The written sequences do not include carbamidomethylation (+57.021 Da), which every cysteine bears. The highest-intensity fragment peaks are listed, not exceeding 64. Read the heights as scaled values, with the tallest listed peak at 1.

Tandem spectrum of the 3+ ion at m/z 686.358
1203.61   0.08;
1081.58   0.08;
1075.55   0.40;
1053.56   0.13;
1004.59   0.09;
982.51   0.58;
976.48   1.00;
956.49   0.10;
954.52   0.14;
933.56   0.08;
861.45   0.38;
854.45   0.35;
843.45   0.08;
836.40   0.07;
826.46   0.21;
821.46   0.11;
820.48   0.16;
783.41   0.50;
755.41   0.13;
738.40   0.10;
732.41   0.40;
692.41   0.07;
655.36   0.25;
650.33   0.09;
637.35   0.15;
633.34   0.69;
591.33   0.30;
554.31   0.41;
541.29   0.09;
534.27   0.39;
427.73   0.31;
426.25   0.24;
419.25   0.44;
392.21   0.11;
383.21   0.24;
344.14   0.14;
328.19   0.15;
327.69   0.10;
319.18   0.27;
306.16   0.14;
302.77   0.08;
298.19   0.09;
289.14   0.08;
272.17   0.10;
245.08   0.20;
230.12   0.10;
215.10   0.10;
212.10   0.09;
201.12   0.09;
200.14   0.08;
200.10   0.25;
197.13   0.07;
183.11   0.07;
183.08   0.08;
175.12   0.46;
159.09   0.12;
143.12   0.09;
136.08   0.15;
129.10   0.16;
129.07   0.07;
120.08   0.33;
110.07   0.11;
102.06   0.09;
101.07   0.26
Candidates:
1. (fo)-RLQQTQAQVDEVVDIMR, 0.85
2. anything else, 0.15
PTMs: formylation on the N-terminus
Theoretical neutral mass: 2056.0371 Da
Matched intensity: 77%
Backbone bonds with an ion: 15 of 16
Observed mass: 2056.052 Da
Order taken from the database: R1-L2
Explained peaks: {"y8": 976.48, "y5": 633.34, "b8": 982.51, "b6": 783.41, "y1": 175.12, "y3": 419.25, "b4": 554.31, "y9": 1075.55, "y6": 732.41, "y4": 534.27, "y7": 861.45, "b7": 854.45, "b7(2+)": 427.73, "b5-H2O(2+)": 319.18, "immonium Q": 101.07, "int. QA": 200.10, "b5": 655.36, "b6-H2O(2+)": 383.21, "b3": 426.25, "a7": 826.46, "int. DE": 245.08, "int. EVV": 328.19, "b5-H2O": 637.35, "a8": 954.52, "int. VDE": 344.14, "y2": 306.16, "a6": 755.41, "b6(2+)": 392.21, "int. VD": 215.10, "int. QT": 230.12, "immonium E": 102.06, "b2": 298.19, "b9(2+)": 541.29, "int. QT-H2O": 212.10, "y10": 1203.61, "y2-NH3": 289.14, "b9": 1081.58, "y7-H2O": 843.45}

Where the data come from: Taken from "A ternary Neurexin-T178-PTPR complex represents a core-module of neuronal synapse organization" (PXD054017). The study's record names Mus musculus and Rattus norvegicus. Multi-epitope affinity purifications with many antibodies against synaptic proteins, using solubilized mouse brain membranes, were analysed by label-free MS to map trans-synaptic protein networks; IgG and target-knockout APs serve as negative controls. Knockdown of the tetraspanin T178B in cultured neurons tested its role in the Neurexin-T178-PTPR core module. Peptides were generated by digestion with trypsin. Acquired with HCD fragmentation.